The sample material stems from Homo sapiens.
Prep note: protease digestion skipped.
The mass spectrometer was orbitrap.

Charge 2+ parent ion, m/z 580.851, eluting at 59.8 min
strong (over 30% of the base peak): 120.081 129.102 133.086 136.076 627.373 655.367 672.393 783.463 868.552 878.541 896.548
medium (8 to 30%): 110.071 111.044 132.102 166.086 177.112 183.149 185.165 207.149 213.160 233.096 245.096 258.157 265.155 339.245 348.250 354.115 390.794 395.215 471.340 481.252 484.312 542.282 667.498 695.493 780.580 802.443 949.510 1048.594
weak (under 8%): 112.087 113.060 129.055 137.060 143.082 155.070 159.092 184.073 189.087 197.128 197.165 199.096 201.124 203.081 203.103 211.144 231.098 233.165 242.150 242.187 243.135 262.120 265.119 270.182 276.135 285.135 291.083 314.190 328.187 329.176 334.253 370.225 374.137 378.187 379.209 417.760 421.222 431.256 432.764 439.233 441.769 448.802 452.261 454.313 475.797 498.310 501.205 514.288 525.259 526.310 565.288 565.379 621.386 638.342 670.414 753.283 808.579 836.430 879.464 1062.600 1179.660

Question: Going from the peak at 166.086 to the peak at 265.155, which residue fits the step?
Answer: The distance between the peaks is 99.069, which fits the residue mass of valine (V), 99.068.

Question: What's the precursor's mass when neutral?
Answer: The m/z less the proton mass (1.00728), all multiplied by 2, is 1159.687 Da.

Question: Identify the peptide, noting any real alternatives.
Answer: {"TRHFLKLVF": "confident, 99%"}

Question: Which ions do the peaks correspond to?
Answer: 166.086 = y1 +F | 265.155 = y2 +V | 258.157 = b2 +TR | 395.215 = b3 +H | 542.282 = b4 +F | 655.367 = b5 +L | 328.187 = b5 2+ | 783.463 = b6 +K | 896.548 = b7 +L | 498.310 = b8 2+ +V | 378.187 = b3-NH3 | 525.259 = b4-NH3 | 638.342 = b5-NH3 | 878.541 = b7-H2O | 514.288 = a4 | 627.373 = a5 | 868.552 = a7 | 526.310 = int HFLK | 110.071 = Imm-H | 112.087 = Imm-R-NH3 | 120.081 = Imm-F

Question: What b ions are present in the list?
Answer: b2, b3, b4, b5, b6, b7 and b8.

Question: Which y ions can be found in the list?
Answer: y1 and y2.

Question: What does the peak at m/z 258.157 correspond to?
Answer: m/z: 258.157 | Ion: b2 | Description: the first 2 residues (TR), charge 1+

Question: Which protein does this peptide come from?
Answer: Exportin-4 (XPO4, Q9C0E2), residues 1050 to 1058.